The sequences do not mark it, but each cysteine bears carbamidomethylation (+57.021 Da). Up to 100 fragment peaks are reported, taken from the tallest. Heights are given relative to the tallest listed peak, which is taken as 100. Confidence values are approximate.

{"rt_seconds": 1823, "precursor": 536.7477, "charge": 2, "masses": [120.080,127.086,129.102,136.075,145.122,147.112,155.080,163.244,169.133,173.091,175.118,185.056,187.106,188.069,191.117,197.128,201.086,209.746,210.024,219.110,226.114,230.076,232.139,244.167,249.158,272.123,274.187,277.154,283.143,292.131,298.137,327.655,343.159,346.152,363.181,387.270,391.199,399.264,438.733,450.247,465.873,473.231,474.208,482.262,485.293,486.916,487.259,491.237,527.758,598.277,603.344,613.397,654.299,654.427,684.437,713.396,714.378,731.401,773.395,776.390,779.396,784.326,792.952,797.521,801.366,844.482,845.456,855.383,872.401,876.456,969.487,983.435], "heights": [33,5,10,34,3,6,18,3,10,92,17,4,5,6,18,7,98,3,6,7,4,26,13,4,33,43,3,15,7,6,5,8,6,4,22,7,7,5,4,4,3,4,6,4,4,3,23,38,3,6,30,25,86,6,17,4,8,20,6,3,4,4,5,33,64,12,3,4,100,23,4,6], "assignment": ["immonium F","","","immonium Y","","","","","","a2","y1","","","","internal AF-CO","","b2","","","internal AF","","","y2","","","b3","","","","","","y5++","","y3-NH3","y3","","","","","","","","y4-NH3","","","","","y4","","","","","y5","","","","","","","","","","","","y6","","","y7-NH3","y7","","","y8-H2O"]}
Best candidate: AEAFYQMGR
Estimated confidence: high, 99%
Also possible: n/a
PTMs: none; Formula: C47H69N13O14S; Calculated mass: 1071.4808 Da; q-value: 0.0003; Taxon: Caenorhabditis elegans; Precursor neutral mass: 1071.481 Da

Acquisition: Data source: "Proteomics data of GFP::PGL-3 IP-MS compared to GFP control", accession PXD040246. The origin of the sample is Caenorhabditis elegans. Experimental condition: material: embryos; treatment: heat stress (26 °C); extract: GFP-Trap immunoprecipitation. Proteolysis was carried out with trypsin. Instrument used: Orbitrap Exploris 480. Fragmentation used: HCD.